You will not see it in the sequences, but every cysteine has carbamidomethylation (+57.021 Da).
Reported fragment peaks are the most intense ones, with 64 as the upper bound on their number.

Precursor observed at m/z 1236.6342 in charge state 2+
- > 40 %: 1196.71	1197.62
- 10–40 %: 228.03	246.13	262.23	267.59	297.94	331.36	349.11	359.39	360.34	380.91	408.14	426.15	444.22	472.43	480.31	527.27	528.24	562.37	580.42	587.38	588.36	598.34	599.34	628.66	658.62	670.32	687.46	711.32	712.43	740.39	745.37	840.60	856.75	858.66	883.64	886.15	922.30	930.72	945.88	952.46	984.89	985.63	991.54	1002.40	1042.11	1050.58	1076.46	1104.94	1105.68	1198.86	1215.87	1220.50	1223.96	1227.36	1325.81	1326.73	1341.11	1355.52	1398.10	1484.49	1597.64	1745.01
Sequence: STAALATLFAEAEPDTPAQDLIAR (probable)
PTMs: none; Elemental formula: C108H174N28O38; Calculated monoisotopic mass: 2471.2544 Da; Matched intensity: 25%; From protein: Protein-tyrosine-phosphatase (KEC54_14335, A0A2N9AS16); Protein positions: 103-126; Organism: Methylorubrum extorquens; Order not shown by the fragments: S1-A4, A6-E11, P14-D15, P17-Q19, A23-R24
Fragment assignments: y2+ 246.13; b4+ 331.36; y3+ 359.39; b5+ 444.22; y4+ 472.43; y5+ 587.38; b7-H2O+ 598.34; b8-H2O+ 711.32; b9-H2O+ 858.66; y8+ 883.64; y9+ 984.89; b11+ 1076.46; y11+ 1196.71; y12+ 1325.81

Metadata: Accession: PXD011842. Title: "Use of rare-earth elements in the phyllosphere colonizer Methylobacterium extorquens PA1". Sample: Methylorubrum extorquens PA1. Digested with trypsin. Instrument used: Orbitrap Fusion. Fragmentation used: HCD. Fragments were measured at unit resolution, so match them within 0.5 m/z.